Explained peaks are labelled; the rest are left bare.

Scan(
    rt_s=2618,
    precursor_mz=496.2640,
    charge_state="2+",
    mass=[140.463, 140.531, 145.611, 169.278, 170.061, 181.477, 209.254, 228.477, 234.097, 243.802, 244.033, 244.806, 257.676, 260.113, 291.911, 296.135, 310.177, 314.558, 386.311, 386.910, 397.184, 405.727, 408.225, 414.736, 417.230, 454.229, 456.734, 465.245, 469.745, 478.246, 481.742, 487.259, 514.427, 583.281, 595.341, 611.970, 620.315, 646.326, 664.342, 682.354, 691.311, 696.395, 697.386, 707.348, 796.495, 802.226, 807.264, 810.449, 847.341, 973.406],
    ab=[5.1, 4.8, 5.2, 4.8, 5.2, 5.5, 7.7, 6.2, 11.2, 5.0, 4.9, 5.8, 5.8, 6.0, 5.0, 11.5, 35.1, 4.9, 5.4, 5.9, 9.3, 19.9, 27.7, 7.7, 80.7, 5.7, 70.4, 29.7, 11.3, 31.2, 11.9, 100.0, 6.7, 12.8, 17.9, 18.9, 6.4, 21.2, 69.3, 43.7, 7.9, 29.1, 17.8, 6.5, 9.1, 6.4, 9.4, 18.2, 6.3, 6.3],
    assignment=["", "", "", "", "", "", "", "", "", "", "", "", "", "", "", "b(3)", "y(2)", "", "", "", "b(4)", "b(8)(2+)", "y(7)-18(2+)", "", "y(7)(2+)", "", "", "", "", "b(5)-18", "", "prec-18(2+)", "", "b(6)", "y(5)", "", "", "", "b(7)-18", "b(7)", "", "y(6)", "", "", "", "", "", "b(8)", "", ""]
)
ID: GTHTVSVKY
Conf.: 0.99
Could also be: -
Precursor mass error: +0.0 ppm | Share of listed intensity explained: 58% | Bond coverage: 6 of 8 | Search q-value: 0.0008 | Neutral mass: 990.513 Da

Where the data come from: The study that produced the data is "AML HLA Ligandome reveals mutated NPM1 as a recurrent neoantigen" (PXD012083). Taxon: Homo sapiens. The sample: material: peripheral blood mononuclear cells; clinical group: acute myeloid leukemia; extract: HLA-bound peptides (immunoprecipitation). The peptides were measured without protease digestion. The fragments were produced by CID.